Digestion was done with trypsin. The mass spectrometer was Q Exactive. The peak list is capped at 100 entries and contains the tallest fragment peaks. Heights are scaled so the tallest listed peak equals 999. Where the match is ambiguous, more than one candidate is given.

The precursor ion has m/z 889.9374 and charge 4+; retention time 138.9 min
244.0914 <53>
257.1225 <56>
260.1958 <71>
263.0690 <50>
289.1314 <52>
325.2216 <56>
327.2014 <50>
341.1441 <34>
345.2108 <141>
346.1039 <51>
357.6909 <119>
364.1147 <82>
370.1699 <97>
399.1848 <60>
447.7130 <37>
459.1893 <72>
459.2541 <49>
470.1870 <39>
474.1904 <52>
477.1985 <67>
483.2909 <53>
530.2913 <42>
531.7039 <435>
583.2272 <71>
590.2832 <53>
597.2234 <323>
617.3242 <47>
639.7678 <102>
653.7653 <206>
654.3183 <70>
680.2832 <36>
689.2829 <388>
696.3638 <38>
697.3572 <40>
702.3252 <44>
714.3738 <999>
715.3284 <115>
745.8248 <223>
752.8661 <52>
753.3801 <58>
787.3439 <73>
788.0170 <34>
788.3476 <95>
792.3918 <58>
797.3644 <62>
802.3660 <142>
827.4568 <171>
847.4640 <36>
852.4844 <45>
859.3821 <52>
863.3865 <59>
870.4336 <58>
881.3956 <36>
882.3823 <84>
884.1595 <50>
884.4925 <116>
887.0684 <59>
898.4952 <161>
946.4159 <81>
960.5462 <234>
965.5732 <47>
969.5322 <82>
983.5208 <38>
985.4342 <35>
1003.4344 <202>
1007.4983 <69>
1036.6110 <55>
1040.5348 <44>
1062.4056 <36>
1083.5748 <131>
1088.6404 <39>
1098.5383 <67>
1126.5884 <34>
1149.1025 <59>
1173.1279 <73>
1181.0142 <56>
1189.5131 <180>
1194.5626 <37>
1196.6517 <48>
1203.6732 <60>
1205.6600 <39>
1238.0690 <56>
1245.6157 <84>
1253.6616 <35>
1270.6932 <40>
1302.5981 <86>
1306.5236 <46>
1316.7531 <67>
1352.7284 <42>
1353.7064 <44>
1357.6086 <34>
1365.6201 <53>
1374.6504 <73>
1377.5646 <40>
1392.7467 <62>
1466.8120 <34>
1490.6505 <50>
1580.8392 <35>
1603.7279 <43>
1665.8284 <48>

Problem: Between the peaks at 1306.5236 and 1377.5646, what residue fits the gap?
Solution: The match is alanine (A): gap 71.0410, residue mass 71.0371.

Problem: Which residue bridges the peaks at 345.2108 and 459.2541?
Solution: A difference of 114.0433 is observed; it matches asparagine (N), residue mass 114.0429.

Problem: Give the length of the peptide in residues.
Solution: 31 residues long.

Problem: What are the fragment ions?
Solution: 345.2108 y_3, 459.2541 y_4, 530.2913 y_5, 617.3242 y_6, 714.3738 y_7, 357.6909 y_7++, 827.4568 y_8, 898.4952 y_9, 969.5322 y_10, 1083.5748 y_11, 1196.6517 y_12, 1665.8284 y_16, 787.3439 b_6, 474.1904 b_7++, 1062.4056 b_8, 531.7039 b_8++, 597.2234 b_9++, 1306.5236 b_10, 653.7653 b_10++, 1377.5646 b_11, 689.2829 b_11++, 1490.6505 b_12, 745.8248 b_12++, 1603.7279 b_13, 802.3660 b_13++, 882.3823 b_14++, 1181.0142 b_19++, 863.3865 b_21+++, 887.0684 b_22+++, 1365.6201 b_23++, 327.2014 y_3-H2O, 696.3638 y_7-H2O, 680.2832 b_11-H2O++, 244.0914 int EN, 257.1225 int NAA, 289.1314 int C[+57.0215]K, 341.1441 int PEN, 370.1699 int PSAN, 470.1870 int PENE

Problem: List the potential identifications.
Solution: {"DRYNTHC[+57.0215]DMIALLC[+57.0215]KPENELNAAIPSANPTK": 0.90}
Apparently also in the isolation window: KPVSAQQLLAC[+57.0215]GVLDKPTFNQLIK/3 at m/z 890.17, with 260.1958 y_2, 325.2216 b_3, 483.2909 b_5, 852.4844 b_8, 960.5462 y_8, 965.5732 b_9, 1036.6110 b_10, 1088.6404 y_9, 1203.6732 y_10, 1253.6616 b_12, 1316.7531 y_11, 1352.7284 b_13, 1580.8392 b_15